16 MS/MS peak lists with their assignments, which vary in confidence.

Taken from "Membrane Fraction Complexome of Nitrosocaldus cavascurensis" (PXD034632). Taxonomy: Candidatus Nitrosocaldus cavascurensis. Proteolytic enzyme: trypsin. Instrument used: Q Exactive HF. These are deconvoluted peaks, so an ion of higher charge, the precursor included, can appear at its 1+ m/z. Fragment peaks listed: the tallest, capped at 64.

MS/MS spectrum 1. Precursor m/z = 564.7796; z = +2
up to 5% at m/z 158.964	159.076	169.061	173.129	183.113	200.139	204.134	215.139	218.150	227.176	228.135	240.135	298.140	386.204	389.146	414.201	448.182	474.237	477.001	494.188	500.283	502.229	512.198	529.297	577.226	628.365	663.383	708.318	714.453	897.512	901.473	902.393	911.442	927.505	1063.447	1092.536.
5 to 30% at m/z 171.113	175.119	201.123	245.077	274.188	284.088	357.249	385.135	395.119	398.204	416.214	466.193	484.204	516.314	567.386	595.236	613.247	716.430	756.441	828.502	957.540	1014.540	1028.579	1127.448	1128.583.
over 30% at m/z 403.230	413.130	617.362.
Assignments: 175.119: y1; 274.188: y2; 403.230: y3; 516.314: y4; 617.362: y5; 716.430: y6; 169.061: b2; 284.088: b3; 413.130: b4; 512.198: b5; 613.247: b6; 386.204: y3-NH3; 395.119: b4-H2O; 494.188: b5-H2O; 595.236: b6-H2O; 708.318: b7-H2O; 385.135: a4; 484.204: a5; 173.129: internal VT-CO; 183.113: internal VT-H2O; 201.123: internal VT; 215.139: internal TI; 245.077: internal DE
Putative peptide: E[Dehydrated]GDEVTIEVR
Confidence: 35%
Competing matches: EGD[Dehydrated]EVTIEVR (30%); EGDE[Dehydrated]VTIEVR (25%)
Same sequence; the site is what is uncertain.

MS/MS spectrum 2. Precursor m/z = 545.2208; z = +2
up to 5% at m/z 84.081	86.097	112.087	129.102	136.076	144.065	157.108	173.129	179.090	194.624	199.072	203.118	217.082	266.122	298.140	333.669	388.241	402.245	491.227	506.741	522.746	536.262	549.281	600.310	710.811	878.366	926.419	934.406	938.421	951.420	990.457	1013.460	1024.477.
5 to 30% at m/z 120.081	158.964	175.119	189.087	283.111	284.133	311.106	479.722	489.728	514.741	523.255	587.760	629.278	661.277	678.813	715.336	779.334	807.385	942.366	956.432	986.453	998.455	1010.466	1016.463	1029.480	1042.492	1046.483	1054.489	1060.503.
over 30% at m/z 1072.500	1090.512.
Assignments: 175.119: y1; 402.245: y4; 549.281: y5; 779.334: y7; 942.366: y8; 311.106: b2; 157.108: y1-H2O; 600.310: y6-CH4SO; 715.336: y7-CH4SO; 878.366: y8-CH4SO; 283.111: a2; 86.097: imm. L/I; 112.087: imm. R-NH3; 120.081: imm. F
Putative peptide: FM[Dioxidation]DDM[Oxidation]GGLR
Confidence: 40%
Competing matches: -

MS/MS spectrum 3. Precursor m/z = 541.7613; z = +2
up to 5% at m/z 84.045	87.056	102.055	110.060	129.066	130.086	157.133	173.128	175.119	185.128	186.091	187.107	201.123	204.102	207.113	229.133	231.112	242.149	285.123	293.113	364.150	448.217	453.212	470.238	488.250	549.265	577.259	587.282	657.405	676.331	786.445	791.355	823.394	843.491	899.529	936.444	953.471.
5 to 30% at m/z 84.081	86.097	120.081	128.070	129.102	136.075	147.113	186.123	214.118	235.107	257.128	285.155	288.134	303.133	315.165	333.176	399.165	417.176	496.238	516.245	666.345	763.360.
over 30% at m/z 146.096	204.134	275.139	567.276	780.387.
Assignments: 147.113: y1; 204.134: y2; 333.176: y3; 496.238: y4; 567.276: y5; 666.345: y6; 780.387: y7; 303.133: b2; 417.176: b3; 516.245: b4; 587.282: b5; 129.102: y1-H2O; 130.086: y1-NH3; 186.123: y2-H2O; 187.107: y2-NH3; 315.165: y3-H2O; 549.265: y5-H2O; 763.360: y7-NH3; 285.123: b2-H2O; 399.165: b3-H2O; 128.070: a1; 275.139: a2; 488.250: a4; 207.113: internal AY-CO; 214.118: internal NV; 235.107: internal AY; 285.155: internal NVA; 293.113: internal YE; 364.150: internal AYE; 448.217: internal NVAY; 84.045: imm. E-H2O; 84.081: imm. K-NH3; 87.056: imm. N; 102.055: imm. E; 120.081: imm. F; 136.075: imm. Y
Putative peptide: [Delta:H(2)C(2)]-EFNVAYEGK
Confidence: 70%
Competing matches: -

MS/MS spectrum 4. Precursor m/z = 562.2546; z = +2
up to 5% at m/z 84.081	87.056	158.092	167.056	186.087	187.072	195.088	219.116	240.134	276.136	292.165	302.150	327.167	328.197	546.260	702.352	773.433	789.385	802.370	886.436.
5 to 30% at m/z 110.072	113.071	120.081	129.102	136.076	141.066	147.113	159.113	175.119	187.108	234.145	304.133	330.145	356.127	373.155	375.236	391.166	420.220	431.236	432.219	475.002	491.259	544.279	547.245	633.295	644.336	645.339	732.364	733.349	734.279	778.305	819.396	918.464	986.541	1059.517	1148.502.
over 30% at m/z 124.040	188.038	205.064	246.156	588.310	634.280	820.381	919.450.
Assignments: 175.119: y1; 246.156: y2; 432.219: y4; 547.245: y5; 634.280: y6; 733.349: y7; 820.381: y8; 919.450: y9; 205.064: b2; 304.133: b3; 391.166: b4; 158.092: y1-NH3; 802.370: y8-H2O; 141.066: b2-CH4SO; 240.134: b3-CH4SO; 327.167: b4-CH4SO; 373.155: b4-H2O; 276.136: a3; 159.113: internal VS-CO; 187.072: internal DA; 187.108: internal VS
Putative peptide: GM[Oxidation]VSVSDAN[Deamidated]AR
Confidence: 98%
Competing matches: -
Elemental formula: C43H74N14O19S
Calculated monoisotopic mass: 1122.4975 Da

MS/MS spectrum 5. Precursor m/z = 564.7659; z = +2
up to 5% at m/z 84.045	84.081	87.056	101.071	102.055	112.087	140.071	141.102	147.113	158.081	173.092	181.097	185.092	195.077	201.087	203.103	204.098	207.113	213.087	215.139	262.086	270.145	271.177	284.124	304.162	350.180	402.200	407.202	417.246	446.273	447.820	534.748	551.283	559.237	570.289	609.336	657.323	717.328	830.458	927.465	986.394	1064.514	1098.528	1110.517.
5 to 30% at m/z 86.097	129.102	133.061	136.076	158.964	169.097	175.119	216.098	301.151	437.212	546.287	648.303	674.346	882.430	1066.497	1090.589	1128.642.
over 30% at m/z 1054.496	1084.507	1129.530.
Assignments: 133.061: y1; 204.098: y2; 301.151: y3; 402.200: y4; 570.289: y6; 216.098: b2; 559.237: b5; 284.124: y3-NH3; 84.045: imm. E-H2O; 87.056: imm. N; 102.055: imm. E
Putative peptide: TNVDEPATPAN
Confidence: 70%
Competing matches: -

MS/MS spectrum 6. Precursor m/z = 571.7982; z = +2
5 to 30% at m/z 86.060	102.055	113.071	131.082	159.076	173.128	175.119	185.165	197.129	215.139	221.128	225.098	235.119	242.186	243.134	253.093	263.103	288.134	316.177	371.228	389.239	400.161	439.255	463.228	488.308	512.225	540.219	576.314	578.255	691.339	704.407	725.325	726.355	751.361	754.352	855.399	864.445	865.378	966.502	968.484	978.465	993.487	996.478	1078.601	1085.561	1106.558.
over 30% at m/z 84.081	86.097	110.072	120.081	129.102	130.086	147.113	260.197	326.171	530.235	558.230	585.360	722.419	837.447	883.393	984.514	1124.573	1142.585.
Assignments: 147.113: y1; 260.197: y2; 389.239: y3; 488.308: y4; 585.360: y5; 722.419: y6; 837.447: y7; 984.514: y8; 1085.561: y9; 159.076: b2; 558.230: b5; 754.352: b7; 883.393: b8; 996.478: b9; 129.102: y1-H2O; 130.086: y1-NH3; 242.186: y2-H2O; 371.228: y3-H2O; 704.407: y6-H2O; 966.502: y8-H2O; 288.134: b3-H2O; 540.219: b5-H2O; 865.378: b8-H2O; 978.465: b9-H2O; 131.082: a2; 530.235: a5; 726.355: a7; 855.399: a8; 968.484: a9; 1142.585: prec; 197.129: internal PV; 215.139: internal EI-CO; 225.098: internal DH-CO; 235.119: internal HP; 243.134: internal EI; 253.093: internal DH; 263.103: internal FD; 326.171: internal PVE; 400.161: internal FDH; 439.255: internal PVEI; 463.228: internal HPVE; 84.081: imm. K-NH3; 86.097: imm. L/I; 102.055: imm. E; 110.072: imm. H; 120.081: imm. F
Putative peptide: GTFDHPVEIK
Confidence: 99%
Competing matches: -
Elemental formula: C52H79N13O16
Calculated monoisotopic mass: 1141.5768 Da
Specificity: one end was not made by the enzyme

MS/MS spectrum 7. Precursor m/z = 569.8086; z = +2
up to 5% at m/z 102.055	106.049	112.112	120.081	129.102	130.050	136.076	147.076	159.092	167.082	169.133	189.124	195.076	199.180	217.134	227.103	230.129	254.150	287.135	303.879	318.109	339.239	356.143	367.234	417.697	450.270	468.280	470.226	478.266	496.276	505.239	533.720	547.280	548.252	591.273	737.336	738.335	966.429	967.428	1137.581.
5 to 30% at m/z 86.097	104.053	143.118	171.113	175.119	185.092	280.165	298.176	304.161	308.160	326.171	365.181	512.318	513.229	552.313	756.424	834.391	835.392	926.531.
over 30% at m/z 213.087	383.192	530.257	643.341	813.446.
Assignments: 175.119: y1; 304.161: y2; 530.257: y4; 643.341: y5; 756.424: y6; 813.446: y7; 926.531: y8; 213.087: b2; 326.171: b3; 383.192: b4; 496.276: b5; 287.135: y2-NH3; 513.229: y4-NH3; 195.076: b2-H2O; 308.160: b3-H2O; 365.181: b4-H2O; 478.266: b5-H2O; 185.092: a2; 298.176: a3; 468.280: a5; 143.118: internal GI-CO; 171.113: internal GI; 227.103: internal PE; 356.143: internal PEE; 86.097: imm. L/I; 102.055: imm. E
Putative peptide: [Delta:H(2)C(2)]-EGIGLLPEER
Confidence: 80%
Competing matches: -

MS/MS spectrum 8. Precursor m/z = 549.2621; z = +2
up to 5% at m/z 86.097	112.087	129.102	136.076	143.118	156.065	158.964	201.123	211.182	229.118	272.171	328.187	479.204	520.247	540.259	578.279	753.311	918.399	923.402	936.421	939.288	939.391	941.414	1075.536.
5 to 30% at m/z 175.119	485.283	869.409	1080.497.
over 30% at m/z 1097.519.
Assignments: 175.119: y1; 520.247: y5; 869.409: y8; 229.118: b2; 328.187: b3; 578.279: b5; 923.402: b9; 753.311: y7-NH3; 201.123: a2; 540.259: prec-H2O(2+); 1097.519: prec; 86.097: imm. L/I; 112.087: imm. R-NH3
Putative peptide: VEVLDSSGNR + a sodium ion in place of a proton (+21.982 Da) (site open)
Confidence: 40%
Competing matches: -

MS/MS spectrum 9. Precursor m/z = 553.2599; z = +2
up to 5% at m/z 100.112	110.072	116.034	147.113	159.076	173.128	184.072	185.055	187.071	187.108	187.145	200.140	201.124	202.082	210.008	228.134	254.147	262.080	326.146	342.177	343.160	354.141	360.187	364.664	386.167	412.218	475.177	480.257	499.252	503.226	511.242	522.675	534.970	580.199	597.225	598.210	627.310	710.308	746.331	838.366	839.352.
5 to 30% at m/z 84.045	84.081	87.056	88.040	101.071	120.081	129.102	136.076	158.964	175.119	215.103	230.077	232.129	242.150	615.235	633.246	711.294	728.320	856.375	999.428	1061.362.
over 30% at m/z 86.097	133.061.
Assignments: 133.061: y1; 232.129: y2; 360.187: y3; 230.077: b2; 475.177: b5; 633.246: b7; 746.331: b8; 116.034: y1-NH3; 215.103: y2-NH3; 342.177: y3-H2O; 343.160: y3-NH3; 615.235: b7-H2O; 728.320: b8-H2O; 856.375: b9-H2O; 87.056: a1; 202.082: a2; 159.076: internal GT; 200.140: internal QV-CO; 228.134: internal QV; 242.150: internal LQ; 84.045: imm. Q-NH3; 86.097: imm. L/I; 88.040: imm. D; 101.071: imm. Q
Putative peptide: NDSGTGTLQVN
Confidence: 99%
Competing matches: -
Elemental formula: C43H72N14O20
Calculated monoisotopic mass: 1104.5047 Da
Specificity: one end was not made by the enzyme

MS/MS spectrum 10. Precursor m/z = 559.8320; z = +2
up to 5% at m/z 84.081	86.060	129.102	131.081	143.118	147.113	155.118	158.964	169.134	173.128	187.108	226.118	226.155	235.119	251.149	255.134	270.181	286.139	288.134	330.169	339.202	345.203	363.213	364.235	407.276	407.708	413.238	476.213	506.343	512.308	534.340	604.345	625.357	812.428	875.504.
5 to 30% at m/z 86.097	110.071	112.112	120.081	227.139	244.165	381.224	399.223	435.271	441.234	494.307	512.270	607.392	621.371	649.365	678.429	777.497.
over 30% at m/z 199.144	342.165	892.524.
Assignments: 147.113: y1; 244.165: y2; 381.224: y3; 494.307: y4; 607.392: y5; 678.429: y6; 777.497: y7; 892.524: y8; 227.139: b2; 342.165: b3; 441.234: b4; 512.270: b5; 625.357: b6; 875.504: b8; 129.102: y1-H2O; 226.155: y2-H2O; 363.213: y3-H2O; 86.060: a1; 199.144: a2; 413.238: a4; 235.119: internal HP; 251.149: internal LH; 286.139: internal DVA; 364.235: internal ILH; 399.223: internal IDVA; 435.271: internal AILH; 84.081: imm. K-NH3; 86.097: imm. L/I; 110.071: imm. H
Putative peptide: [Delta:H(2)C(2)]-SIDVAILHPK
Confidence: 80%
Competing matches: -

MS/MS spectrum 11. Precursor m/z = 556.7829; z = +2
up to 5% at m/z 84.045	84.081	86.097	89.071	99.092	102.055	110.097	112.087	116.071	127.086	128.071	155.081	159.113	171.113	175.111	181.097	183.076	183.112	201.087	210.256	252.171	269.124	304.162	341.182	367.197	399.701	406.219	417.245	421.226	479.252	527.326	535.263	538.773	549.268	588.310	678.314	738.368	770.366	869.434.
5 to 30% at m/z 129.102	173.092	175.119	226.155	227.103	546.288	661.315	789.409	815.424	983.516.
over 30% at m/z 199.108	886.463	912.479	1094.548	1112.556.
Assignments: 175.119: y1; 304.162: y2; 417.245: y3; 546.288: y4; 661.315: y5; 789.409: y6; 886.463: y7; 479.252: y8(2+); 227.103: b2; 869.434: y7-NH3; 549.268: b5-H2O; 678.314: b6-H2O; 128.071: a1; 199.108: a2; 1112.556: prec; 226.155: internal PK; 341.182: internal PKD; 84.045: imm. E-H2O; 84.081: imm. K-NH3; 86.097: imm. L/I; 102.055: imm. E; 112.087: imm. R-NH3
Putative peptide: [Delta:H(2)C(2)]-EAPKDEIER
Confidence: 75%
Competing matches: -

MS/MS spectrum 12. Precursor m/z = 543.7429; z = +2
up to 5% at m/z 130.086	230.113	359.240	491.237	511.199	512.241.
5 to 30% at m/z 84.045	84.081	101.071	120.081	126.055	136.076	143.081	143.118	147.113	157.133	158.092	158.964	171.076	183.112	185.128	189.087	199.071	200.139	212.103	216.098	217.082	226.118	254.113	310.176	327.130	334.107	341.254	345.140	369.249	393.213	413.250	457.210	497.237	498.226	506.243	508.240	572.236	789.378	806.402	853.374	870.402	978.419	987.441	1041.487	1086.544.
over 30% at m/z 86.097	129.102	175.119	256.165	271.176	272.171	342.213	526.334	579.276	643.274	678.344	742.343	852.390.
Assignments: 147.113: y1; 310.176: y2; 457.210: y3; 572.236: y4; 643.274: y5; 742.343: y6; 870.402: y7; 217.082: b2; 345.140: b3; 129.102: y1-H2O; 130.086: y1-NH3; 393.213: y3-CH4SO; 508.240: y4-CH4SO; 579.276: y5-CH4SO; 678.344: y6-CH4SO; 806.402: y7-CH4SO; 852.390: y7-H2O; 853.374: y7-NH3; 199.071: b2-H2O; 327.130: b3-H2O; 497.237: b5-H2O; 189.087: a2; 334.107: internal ADM[Oxidation]; 84.045: imm. Q-NH3; 84.081: imm. K-NH3; 101.071: imm. Q; 136.076: imm. Y
Putative peptide: N[Deamidated]TQVADM[Oxidation]YK
Confidence: 98%
Competing matches: -
Elemental formula: C45H71N11O18S
Calculated monoisotopic mass: 1085.4699 Da

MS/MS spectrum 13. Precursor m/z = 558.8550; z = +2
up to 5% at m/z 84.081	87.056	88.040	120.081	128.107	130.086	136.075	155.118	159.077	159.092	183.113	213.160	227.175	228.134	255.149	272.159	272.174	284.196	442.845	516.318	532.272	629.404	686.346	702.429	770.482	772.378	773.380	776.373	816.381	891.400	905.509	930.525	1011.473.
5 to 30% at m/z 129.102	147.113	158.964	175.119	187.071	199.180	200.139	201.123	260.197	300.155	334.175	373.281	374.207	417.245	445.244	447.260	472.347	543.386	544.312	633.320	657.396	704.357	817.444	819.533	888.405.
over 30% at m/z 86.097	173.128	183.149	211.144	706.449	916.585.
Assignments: 147.113: y1; 260.197: y2; 373.281: y3; 472.347: y4; 543.386: y5; 706.449: y6; 819.533: y7; 916.585: y8; 201.123: b2; 129.102: y1-H2O; 130.086: y1-NH3; 183.113: b2-H2O; 173.128: a2; 183.149: internal IP-CO; 199.180: internal II-CO; 211.144: internal IP; 213.160: internal VI; 227.175: internal II; 284.196: internal AVI; 334.175: internal YAV; 374.207: internal PLY; 445.244: internal PLYA; 447.260: internal LYAV; 544.312: internal PLYAV; 657.396: internal PLYAVI; 84.081: imm. K-NH3; 86.097: imm. L/I; 136.075: imm. Y
Putative peptide: SIPLYAVIIK
Confidence: 99%
Competing matches: -
Elemental formula: C55H93N11O13
Calculated monoisotopic mass: 1115.6954 Da
Specificity: one end was not made by the enzyme

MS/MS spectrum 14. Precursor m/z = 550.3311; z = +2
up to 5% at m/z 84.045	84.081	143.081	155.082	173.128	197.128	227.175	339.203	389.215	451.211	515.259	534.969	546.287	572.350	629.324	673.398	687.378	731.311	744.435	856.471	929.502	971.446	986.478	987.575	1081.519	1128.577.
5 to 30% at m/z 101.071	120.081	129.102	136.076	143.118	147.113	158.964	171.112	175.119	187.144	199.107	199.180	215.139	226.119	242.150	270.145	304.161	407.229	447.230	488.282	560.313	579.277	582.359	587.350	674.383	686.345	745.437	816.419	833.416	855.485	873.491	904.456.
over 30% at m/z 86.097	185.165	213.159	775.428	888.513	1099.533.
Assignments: 175.119: y1; 447.230: y4; 560.313: y5; 673.398: y6; 744.435: y7; 227.175: b2; 199.180: a2; 86.097: imm. L/I
Putative peptide: LLQ[Deamidated]ALLANSR
Confidence: 60%
Competing matches: -

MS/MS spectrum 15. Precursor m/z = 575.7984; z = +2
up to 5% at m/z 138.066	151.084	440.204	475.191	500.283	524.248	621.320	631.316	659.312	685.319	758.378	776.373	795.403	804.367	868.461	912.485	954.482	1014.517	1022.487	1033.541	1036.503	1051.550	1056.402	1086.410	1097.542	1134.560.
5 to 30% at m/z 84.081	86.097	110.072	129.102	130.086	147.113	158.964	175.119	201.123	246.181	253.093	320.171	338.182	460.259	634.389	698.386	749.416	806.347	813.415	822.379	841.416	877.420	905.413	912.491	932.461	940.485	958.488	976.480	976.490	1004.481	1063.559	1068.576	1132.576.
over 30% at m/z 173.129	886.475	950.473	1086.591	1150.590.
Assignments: 147.113: y1; 246.181: y2; 813.415: y7; 950.473: y8; 1063.559: y9; 201.123: b2; 338.182: b3; 475.191: b4; 659.312: b6; 806.347: b7; 905.413: b8; 1004.481: b9; 129.102: y1-H2O; 130.086: y1-NH3; 749.416: y7-CH4SO; 795.403: y7-H2O; 886.475: y8-CH4SO; 932.461: y8-H2O; 320.171: b3-H2O; 841.416: b8-CH4SO; 940.485: b9-CH4SO; 173.129: a2; 631.316: a6; 877.420: a8; 976.490: a9; 1150.590: prec; 84.081: imm. K-NH3; 86.097: imm. L/I; 110.072: imm. H
Putative peptide: SIHDAIM[Oxidation]VVK with a sodium ion in place of a proton (+21.982 Da); the site is not settled
Confidence: 90%
Competing matches: -

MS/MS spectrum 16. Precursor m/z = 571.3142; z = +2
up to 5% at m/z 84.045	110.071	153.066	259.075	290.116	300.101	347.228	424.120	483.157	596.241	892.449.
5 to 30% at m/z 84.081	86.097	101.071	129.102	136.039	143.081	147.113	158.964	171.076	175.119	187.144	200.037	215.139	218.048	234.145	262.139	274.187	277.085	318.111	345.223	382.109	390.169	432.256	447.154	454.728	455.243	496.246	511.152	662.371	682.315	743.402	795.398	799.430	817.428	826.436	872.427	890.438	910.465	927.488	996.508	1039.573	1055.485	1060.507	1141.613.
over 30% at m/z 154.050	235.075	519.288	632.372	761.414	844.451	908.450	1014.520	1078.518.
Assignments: 147.113: y1; 234.145: y2; 347.228: y3; 662.371: y6; 799.430: y7; 927.488: y8; 215.139: b2; 682.315: b6; 795.398: b7; 129.102: y1-H2O; 910.465: y8-NH3; 455.243: y8-H2O(2+); 187.144: a2; 1141.613: prec; 84.045: imm. Q-NH3; 84.081: imm. K-NH3; 86.097: imm. L/I; 101.071: imm. Q; 110.071: imm. H
Putative peptide: TLQHSDILSK
Confidence: 90%
Competing matches: -
Elemental formula: C49H84N14O17
Calculated monoisotopic mass: 1140.6139 Da
Specificity: one end was not made by the enzyme